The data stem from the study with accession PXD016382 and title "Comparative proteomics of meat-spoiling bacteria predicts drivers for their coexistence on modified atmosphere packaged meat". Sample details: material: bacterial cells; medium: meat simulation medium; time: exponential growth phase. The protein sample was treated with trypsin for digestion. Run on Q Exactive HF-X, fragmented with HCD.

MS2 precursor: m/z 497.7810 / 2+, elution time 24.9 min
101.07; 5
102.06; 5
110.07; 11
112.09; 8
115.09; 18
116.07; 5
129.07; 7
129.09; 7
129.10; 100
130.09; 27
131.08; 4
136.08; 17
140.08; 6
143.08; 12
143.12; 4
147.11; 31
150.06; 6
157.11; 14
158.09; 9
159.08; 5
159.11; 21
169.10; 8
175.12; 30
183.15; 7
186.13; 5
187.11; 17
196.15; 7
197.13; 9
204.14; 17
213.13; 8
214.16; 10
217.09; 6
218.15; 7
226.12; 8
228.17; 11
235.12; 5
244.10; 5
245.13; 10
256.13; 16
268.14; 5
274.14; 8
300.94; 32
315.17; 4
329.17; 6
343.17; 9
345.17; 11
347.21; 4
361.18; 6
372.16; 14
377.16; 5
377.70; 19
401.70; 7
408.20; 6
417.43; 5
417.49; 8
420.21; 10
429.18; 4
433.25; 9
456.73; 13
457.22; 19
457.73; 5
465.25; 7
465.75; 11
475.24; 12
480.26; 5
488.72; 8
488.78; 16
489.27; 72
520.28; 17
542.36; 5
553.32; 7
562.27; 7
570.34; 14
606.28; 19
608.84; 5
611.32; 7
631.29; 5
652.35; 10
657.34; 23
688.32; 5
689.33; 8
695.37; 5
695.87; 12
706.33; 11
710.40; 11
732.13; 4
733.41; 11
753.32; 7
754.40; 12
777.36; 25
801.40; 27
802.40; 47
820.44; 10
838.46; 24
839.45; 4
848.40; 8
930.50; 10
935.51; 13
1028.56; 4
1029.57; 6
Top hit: RQVSVYSR
Confidence: high
Runners-up: none in contention
Modified residues: none; Calculated monoisotopic mass: 993.5356 Da; Mass error: +11.9 ppm; Backbone bonds with an ion: 6 of 7; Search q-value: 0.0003; Precursor neutral mass: 993.547 Da; Order not shown by the fragments: S4-V5
Peak annotations:
imm(Q): 101.07
imm(R-NH3): 112.09
imm(Y): 136.08
y1-H2O: 157.11
y1-NH3: 158.09
y1: 175.12
y2-NH3: 245.13
b2-NH3: 268.14
y3-NH3: 408.20
parent-H2O²⁺: 488.78
parent-NH3²⁺: 489.27
b5-NH3: 553.32
b5: 570.34
y5: 611.32
y6: 710.40
b6: 733.41
b7: 820.44
y7: 838.46
Likely also present: VSSSVVKPNNEATR [z=3] - b2 187.11, b3 274.14, y3 347.21, b4 361.18, y7 801.40, y9 1028.56